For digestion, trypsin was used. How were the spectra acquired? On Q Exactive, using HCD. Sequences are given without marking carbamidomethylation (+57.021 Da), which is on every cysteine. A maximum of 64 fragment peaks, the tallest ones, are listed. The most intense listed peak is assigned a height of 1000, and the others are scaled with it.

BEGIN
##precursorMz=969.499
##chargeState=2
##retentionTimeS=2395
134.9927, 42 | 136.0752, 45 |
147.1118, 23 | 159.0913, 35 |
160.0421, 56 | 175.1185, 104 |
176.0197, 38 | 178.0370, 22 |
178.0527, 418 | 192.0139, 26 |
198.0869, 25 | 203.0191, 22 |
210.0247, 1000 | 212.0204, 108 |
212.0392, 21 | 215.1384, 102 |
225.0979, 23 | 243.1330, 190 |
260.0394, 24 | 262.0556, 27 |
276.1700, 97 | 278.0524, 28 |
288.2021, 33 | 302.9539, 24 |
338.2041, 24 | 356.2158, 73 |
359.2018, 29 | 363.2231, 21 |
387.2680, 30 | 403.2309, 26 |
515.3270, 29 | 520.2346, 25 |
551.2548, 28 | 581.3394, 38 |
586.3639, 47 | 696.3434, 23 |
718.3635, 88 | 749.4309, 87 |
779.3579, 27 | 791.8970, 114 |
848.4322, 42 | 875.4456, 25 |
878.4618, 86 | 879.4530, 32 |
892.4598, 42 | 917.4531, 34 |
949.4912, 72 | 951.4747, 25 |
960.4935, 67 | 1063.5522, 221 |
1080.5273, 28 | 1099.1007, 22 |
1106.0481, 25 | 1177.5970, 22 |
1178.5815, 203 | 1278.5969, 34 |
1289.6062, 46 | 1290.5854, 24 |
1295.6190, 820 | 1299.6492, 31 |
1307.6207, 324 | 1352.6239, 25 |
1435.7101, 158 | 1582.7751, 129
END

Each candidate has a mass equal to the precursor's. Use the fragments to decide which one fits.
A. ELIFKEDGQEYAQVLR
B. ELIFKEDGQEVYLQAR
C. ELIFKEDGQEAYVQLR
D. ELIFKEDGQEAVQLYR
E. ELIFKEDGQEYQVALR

ELIFKEDGQEYAQVLR (A). Matched fragment ions of the b and y series: 19 for A, 14 for B, 16 for C, 14 for D and 17 for E.

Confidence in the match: near certain
Ions assigned:
m/z 136.0752: immonium Y
m/z 175.1185: y(1)
m/z 215.1384: a(2)
m/z 243.1330: b(2)
m/z 276.1700: int FK
m/z 288.2021: y(2)
m/z 338.2041: b(3)-H2O
m/z 356.2158: b(3)
m/z 387.2680: y(3)
m/z 515.3270: y(4)
m/z 520.2346: int FKED
m/z 586.3639: y(5)
m/z 718.3635: y(12)(2+)
m/z 749.4309: y(6)
m/z 791.8970: y(13)(2+)
m/z 848.4322: y(14)(2+)
m/z 875.4456: b(7)
m/z 878.4618: y(7)
m/z 960.4935: precursor-H2O(2+)
m/z 1063.5522: y(9)
m/z 1178.5815: y(10)
m/z 1289.6062: y(11)-H2O
m/z 1290.5854: y(11)-NH3
m/z 1307.6207: y(11)
m/z 1352.6239: b(11)
m/z 1435.7101: y(12)
m/z 1582.7751: y(13)